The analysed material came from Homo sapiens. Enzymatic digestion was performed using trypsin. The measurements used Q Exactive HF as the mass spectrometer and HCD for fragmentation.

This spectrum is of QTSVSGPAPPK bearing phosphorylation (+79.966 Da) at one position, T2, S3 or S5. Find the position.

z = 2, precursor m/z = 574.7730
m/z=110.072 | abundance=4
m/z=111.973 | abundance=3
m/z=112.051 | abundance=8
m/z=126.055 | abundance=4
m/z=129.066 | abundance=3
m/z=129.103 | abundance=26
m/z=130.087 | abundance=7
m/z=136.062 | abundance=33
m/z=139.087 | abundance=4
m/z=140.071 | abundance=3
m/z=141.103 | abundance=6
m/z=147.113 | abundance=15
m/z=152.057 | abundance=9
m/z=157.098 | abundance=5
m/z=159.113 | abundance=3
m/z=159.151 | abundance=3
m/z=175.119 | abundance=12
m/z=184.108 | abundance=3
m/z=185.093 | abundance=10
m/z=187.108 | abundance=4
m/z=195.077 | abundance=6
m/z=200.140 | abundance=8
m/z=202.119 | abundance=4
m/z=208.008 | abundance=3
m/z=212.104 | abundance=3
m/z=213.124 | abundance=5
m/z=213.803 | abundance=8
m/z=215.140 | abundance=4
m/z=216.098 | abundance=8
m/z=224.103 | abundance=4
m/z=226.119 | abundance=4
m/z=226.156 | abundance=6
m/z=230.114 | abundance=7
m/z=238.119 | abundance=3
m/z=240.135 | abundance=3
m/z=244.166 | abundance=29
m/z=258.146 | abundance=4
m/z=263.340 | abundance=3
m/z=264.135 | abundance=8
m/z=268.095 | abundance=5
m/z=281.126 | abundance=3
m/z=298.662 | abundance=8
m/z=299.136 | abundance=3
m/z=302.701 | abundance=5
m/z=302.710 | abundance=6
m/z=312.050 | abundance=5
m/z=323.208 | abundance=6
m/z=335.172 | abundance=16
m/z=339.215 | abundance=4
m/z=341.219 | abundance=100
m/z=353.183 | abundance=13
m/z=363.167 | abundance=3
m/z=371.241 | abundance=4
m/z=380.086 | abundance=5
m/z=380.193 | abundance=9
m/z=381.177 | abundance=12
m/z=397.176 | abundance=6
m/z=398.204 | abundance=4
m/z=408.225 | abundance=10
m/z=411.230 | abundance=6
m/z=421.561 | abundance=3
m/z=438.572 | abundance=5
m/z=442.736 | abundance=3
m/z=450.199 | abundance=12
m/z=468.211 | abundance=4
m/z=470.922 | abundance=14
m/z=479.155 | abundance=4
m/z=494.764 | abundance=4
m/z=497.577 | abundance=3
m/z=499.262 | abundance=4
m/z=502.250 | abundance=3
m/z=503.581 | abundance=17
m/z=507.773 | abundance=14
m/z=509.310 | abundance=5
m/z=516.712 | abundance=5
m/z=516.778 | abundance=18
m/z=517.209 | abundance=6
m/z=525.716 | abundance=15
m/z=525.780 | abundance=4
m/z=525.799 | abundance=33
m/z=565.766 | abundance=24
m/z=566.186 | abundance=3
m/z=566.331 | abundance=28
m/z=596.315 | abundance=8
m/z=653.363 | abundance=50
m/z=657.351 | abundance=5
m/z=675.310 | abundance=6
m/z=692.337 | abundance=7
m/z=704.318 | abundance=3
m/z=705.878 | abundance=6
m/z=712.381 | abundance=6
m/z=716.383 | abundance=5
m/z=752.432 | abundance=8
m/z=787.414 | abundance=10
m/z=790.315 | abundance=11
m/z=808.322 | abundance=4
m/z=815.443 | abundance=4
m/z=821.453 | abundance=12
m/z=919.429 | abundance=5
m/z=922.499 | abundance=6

The site turns out to be S3: QTS(+79.97)VSGPAPPK. Judged by b2 at 230.114 and y9 at 919.429, the fit is to S3 and not to T2. It is S3, and not S5, that fits y7 at 653.363 and y8 at 752.432.

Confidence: 99%
Peak identities:
341.219	y3
653.363	y7
244.166	y2
566.331	y6
129.103	y1-H2O
565.766	prec-H2O(2+)
147.113	y1
821.453	y9-H3PO4
790.315	b8-H2O
752.432	y8
130.087	y1-NH3
230.114	b2
226.156	y2-H2O
411.230	y9-H3PO4(2+)
323.208	y3-H2O
922.499	y10-H3PO4
919.429	y9
380.086	b3-NH3
509.310	y5
525.780	prec-H3PO4(2+)
479.155	b4-NH3
398.204	b4-H3PO4
226.119	internal GPA
202.119	a2
808.322	b8
299.136	b3-H3PO4
566.186	b5-NH3
212.104	b2-H2O